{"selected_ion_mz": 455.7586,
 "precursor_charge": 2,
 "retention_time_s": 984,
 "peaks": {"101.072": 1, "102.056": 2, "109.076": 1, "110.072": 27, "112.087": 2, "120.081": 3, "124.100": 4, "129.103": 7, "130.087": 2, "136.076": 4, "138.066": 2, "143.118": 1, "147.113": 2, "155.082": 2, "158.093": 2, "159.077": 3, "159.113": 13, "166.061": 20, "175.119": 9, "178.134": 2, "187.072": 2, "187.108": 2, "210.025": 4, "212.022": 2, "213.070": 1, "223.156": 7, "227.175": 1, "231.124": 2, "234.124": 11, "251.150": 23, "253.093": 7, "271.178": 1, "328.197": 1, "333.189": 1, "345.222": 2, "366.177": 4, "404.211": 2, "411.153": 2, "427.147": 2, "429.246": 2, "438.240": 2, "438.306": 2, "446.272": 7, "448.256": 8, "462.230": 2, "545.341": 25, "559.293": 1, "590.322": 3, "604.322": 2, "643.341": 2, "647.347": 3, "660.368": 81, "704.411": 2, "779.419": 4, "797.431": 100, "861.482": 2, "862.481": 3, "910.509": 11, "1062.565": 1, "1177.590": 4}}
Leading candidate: LHDEKLR - 0.55; alternatively LHDIERK - 0.40
The evidence is split between these peptides.
Observed mass: 909.503 Da
Assigned peaks under the best match: 102.056: imm(E) | 110.072: imm(H) | 112.087: imm(R-17) | 158.093: y1-17 | 175.119: y1 | 223.156: a2 | 251.150: b2 | 253.093: internal HD | 271.178: y2-17 | 366.177: b3 | 545.341: y4 | 643.341: y5-17 | 660.368: y5 | 779.419: y6-18 | 797.431: y6 | 910.509: prec

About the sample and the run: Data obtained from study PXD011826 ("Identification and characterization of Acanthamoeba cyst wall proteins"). Origin (species): Acanthamoeba castellanii str. Neff. Experimental condition: strain: Neff; material: purified mature cyst walls. Protease used: trypsin.